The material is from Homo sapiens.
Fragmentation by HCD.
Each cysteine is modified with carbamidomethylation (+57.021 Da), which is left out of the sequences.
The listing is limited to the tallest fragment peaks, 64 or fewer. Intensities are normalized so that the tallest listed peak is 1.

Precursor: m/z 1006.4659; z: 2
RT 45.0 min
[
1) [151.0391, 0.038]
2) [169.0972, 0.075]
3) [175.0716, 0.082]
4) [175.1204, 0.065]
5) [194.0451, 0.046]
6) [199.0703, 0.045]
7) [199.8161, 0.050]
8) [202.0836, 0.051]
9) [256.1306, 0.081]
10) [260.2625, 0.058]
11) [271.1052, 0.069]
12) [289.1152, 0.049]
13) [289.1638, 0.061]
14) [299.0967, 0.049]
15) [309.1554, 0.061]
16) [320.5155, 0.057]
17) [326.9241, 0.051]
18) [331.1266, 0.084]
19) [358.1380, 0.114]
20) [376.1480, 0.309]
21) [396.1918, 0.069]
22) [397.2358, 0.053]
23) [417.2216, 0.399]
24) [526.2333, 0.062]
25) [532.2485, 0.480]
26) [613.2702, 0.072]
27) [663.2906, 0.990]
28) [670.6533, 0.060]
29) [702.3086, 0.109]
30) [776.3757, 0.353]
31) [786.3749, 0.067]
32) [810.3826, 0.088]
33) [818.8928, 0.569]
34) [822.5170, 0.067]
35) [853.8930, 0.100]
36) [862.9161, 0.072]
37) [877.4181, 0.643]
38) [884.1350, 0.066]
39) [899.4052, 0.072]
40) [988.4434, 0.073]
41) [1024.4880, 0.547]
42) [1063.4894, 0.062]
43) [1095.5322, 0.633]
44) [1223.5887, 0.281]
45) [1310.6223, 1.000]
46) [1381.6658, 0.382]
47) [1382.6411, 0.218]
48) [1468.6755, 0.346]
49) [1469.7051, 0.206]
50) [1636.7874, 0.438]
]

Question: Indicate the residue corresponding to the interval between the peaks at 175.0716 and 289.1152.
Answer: A residue mass of 114.0429, that of asparagine (N), matches the observed gap of 114.0436.

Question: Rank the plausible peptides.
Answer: SSNSPASASQAFTIMDQNR [99%]

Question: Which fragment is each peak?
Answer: 175.12: y1 +R, 289.16: y2 +N, 417.22: y3 +Q, 532.25: y4 +D, 663.29: y5 +M, 776.38: y6 +I, 877.42: y7 +T, 1024.49: y8 +F, 1095.53: y9 +A, 1223.59: y10 +Q, 1310.62: y11 +S, 1381.67: y12 +A, 1468.68: y13 +S, 1636.79: y15 +PA, 818.89: y15++, 175.07: b2 +SS, 289.12: b3 +N, 376.15: b4 +S, 702.31: b8, 988.44: b11 +SQA, 810.38: y15-NH3++, 853.89: y16-NH3++, 271.11: b3-H2O, 358.14: b4-H2O, 526.23: b6-H2O, 169.10: internal PA, 202.08: internal SN, 256.13: internal SPA

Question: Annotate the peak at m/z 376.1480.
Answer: For m/z 376.1480, the assignment is b4: the first 4 residues (SSNS), charge 1+.

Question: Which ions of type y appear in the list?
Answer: y1, y2, y3, y4, y5, y6, y7, y8, y9, y10, y11, y12, y13 and y15.

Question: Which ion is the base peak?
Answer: m/z 1310.6223: y11, the last 11 residues (SQAFTIMDQNR), charge 1+.